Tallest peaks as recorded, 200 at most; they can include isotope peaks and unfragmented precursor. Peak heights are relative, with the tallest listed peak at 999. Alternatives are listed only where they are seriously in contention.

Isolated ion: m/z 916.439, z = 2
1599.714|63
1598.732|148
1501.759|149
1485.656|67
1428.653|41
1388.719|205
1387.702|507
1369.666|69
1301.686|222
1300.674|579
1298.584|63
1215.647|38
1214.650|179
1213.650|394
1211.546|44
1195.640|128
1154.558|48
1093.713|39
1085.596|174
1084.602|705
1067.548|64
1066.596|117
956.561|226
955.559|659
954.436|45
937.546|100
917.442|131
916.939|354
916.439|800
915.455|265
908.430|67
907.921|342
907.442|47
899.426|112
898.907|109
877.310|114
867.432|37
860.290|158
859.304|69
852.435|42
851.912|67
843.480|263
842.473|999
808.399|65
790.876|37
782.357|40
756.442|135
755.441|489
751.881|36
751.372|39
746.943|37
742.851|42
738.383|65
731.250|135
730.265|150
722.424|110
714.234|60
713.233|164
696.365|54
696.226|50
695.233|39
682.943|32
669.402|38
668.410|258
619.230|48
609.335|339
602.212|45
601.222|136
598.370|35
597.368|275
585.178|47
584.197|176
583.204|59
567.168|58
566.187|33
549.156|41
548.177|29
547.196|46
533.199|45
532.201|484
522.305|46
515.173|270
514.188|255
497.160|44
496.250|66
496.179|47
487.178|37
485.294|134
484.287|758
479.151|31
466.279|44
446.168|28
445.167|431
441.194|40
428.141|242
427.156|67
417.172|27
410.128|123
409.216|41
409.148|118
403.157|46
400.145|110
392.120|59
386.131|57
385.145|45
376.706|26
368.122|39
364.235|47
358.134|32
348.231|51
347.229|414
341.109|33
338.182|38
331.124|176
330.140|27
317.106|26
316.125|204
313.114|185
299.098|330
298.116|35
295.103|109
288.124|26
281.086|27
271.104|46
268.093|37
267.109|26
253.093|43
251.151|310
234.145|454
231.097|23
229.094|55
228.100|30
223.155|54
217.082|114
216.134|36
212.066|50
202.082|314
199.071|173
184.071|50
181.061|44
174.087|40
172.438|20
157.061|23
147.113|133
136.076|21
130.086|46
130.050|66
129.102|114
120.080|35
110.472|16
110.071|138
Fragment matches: imm H 110.071, y1-18 129.102, b1 130.050, y1-17 130.086, y1 147.113, SN-28 internal 174.087, SN-18 internal 184.071, b2-18 199.071, SN internal 202.082, y2-18 216.134, b2 217.082, LH-28 internal 223.155, NN internal 229.094, y2 234.145, LH internal 251.151, SNN-18 internal 298.116, b3-18 313.114, SNN internal 316.125, b3 331.124, HLS internal 338.182, y3 347.229, y3 M+1 348.231, LHL internal 364.235, SNNS internal 403.157, SALH internal 409.216, a4 417.172, b4-18 427.156, b4-17 428.141, b4 445.167, b4 M+1 446.168, y4-18 466.279, y4 484.287, y4 M+1 485.294, b5-18 514.188, b5-17 515.173, b5 532.201, b5 M+1 533.199, y5 597.368, y5 M+1 598.370, b6-18 601.222, b6-17 602.212, b6 619.230, y6 668.410, b7-18 730.265, b7-17 731.250, y14^2+ 751.372, y7 755.441, y7 M+1 756.442, y15^2+ 808.399, y8 842.473, y8 M+1 843.480, y16^2+ 851.912, b8-18 859.304, b8-17 860.290, b8 877.310, prec-18^2+ 907.442, prec-17^2+ 907.921, prec-17^2+ M+1 908.430, prec^2+ 916.439, prec^2+ M+1 916.939, prec^2+ M+2 917.442, y9-18 937.546, y9 955.559, y9 M+1 956.561, y10-18 1066.596, y10 1084.602, y10 M+1 1085.596, y11-18 1195.640, y11 1213.650, y11 M+1 1214.650, y11 M+2 1215.647, y12 1300.674, y12 M+1 1301.686, y13 1387.702, b14 1485.656, y14 1501.759, b15 1598.732
Proposed sequence: [Acetyl]-SSNNSSEELSSALHLSK
Confidence: 99%
Mods: acetylation on the N-terminus | Theoretical neutral mass: 1830.8596 Da | Intensity explained: 77% | Backbone bonds with an ion: 16 of 16 | From protein: N-terminal EF-hand calcium-binding protein 1 (NECAB1, Q8N987) | Precursor neutral mass: 1830.863 Da

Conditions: Species of origin: Homo sapiens. Fragment ions were generated by HCD.